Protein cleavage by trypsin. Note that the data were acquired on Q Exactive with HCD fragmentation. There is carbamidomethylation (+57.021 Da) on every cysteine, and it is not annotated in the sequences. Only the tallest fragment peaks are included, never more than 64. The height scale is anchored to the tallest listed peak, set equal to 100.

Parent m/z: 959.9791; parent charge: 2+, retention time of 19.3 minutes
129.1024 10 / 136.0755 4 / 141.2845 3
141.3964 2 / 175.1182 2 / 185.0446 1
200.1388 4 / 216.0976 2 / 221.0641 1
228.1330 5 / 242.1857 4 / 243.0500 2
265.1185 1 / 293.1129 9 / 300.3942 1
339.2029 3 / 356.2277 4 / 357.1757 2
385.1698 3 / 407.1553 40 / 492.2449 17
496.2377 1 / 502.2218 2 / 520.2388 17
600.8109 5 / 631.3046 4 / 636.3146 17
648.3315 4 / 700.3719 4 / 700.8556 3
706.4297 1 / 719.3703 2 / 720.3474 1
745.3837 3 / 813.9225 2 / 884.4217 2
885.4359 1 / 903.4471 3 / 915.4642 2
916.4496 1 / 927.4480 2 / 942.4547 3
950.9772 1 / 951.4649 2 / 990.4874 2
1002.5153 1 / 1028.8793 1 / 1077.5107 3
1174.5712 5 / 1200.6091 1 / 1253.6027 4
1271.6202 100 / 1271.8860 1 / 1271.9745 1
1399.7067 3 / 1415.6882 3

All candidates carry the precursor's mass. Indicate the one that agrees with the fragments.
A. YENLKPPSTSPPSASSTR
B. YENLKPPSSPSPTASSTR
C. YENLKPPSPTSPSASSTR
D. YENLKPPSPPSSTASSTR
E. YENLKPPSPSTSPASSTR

B (YENLKPPSSPSPTASSTR). Count of matched b and y ions: 14 for A, 17 for B, 14 for C, 14 for D and 14 for E.

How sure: secure
Ions assigned:
175.12 y1
719.37 y7
903.45 y9
990.49 y10
1077.51 y11
1174.57 y12
1271.62 y13
636.31 y13++
1399.71 y14
700.37 y14++
813.92 y16++
293.11 b2
407.16 b3
520.24 b4
648.33 b5
745.38 b6
1200.61 b11
885.44 y9-H2O
1253.60 y13-H2O
502.22 b4-H2O
631.30 b5-NH3
265.12 a2
492.24 a4
950.98 parent-H2O++
951.46 parent-NH3++
200.14 int. NL-CO
228.13 int. NL
242.19 int. LK
356.23 int. NLK
357.18 int. ENL
136.08 immonium Y